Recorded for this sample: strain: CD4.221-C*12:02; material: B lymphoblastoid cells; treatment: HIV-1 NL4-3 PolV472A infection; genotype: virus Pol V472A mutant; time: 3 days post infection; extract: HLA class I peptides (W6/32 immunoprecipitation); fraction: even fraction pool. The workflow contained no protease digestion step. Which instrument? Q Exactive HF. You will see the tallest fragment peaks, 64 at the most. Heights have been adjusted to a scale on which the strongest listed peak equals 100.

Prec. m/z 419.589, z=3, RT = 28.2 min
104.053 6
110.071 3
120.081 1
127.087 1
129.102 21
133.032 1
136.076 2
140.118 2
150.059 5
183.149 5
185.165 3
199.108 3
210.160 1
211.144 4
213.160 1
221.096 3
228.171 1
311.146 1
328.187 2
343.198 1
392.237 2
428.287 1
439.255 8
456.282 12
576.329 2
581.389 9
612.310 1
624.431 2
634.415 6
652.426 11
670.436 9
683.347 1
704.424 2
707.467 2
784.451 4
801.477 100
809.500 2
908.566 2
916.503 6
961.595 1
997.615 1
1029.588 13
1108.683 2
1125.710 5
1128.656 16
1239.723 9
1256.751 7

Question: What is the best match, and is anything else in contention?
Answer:
  KVIDPKRAKAM [very strong, 99%]

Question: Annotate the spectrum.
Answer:
104.05 imm M
150.06 y1
185.17 internal VI-CO
210.16 b2-H2O
211.14 b2-NH3
213.16 internal VI
221.10 y2
228.17 b2
328.19 internal VID
428.29 a4
439.26 b4-NH3
456.28 b4
576.33 y5
581.39 internal PKRAK
652.43 internal PKRAKA
704.42 y6
784.45 y7-NH3
801.48 y7
908.57 b8
916.50 y8
1029.59 y9
1128.66 y10
1256.75 prec

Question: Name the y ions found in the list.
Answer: y1, y2, y5, y6, y7, y8, y9 and y10.

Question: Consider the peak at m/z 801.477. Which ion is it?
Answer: Peak m/z 801.477 -> y7: the last 7 residues (PKRAKAM), charge 1+.

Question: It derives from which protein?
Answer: Heterogeneous nuclear ribonucleoprotein D0 (HNRNPD, Q14103, Homo sapiens), residues 165 to 175.